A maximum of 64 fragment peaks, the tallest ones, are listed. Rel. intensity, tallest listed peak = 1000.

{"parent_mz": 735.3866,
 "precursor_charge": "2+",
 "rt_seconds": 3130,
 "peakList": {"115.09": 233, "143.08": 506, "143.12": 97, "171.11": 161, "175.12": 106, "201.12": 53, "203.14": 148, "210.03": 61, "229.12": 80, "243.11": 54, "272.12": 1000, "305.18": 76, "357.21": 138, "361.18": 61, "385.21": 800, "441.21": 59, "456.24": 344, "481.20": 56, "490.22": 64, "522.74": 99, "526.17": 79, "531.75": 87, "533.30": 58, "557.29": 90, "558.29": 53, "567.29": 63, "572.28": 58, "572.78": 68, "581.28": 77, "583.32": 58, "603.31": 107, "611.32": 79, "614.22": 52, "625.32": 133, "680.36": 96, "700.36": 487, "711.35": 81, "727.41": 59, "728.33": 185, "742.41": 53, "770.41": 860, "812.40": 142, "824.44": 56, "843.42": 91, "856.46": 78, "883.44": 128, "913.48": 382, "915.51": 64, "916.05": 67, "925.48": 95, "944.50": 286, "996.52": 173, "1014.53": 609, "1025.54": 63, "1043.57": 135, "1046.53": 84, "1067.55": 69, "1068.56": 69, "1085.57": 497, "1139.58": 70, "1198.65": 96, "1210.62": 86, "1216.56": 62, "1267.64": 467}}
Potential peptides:
- (+43.01)-VELATGRPGTNAGLA - 0.90
Calculated monoisotopic mass: 1468.7634 Da | Explained intensity: 72% | Protein: Phycobilisome 7.8 kDa linker polypeptide, allophycocyanin-associated, core (apcC, Q01950) | Taxon: Synechocystis sp. | Neutral mass: 1468.759 Da
Explained peaks: 203.14 is y(2); 603.31 is y(7); 700.36 is y(8); 856.46 is y(9); 913.48 is y(10); 1014.53 is y(11); 1085.57 is y(12); 1198.65 is y(13); 143.08 is b(1); 272.12 is b(2); 385.21 is b(3); 456.24 is b(4); 557.29 is b(5); 770.41 is b(7); 1025.54 is b(10); 1139.58 is b(11); 1210.62 is b(12); 1267.64 is b(13); 996.52 is y(11)-H2O; 1067.55 is y(12)-H2O; 625.32 is b(13)-H2O 2+; 115.09 is a(1); 357.21 is a(3); 143.12 is int GL-CO; 171.11 is int GL; 243.11 is int NAG; 441.21 is int PGTNA; 1068.56 is y(12)-H2O 13C

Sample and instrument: This one is from Synechocystis sp. PCC 6803 substr. GT-S. Protease used: trypsin. The measurements were made on Q Exactive HF.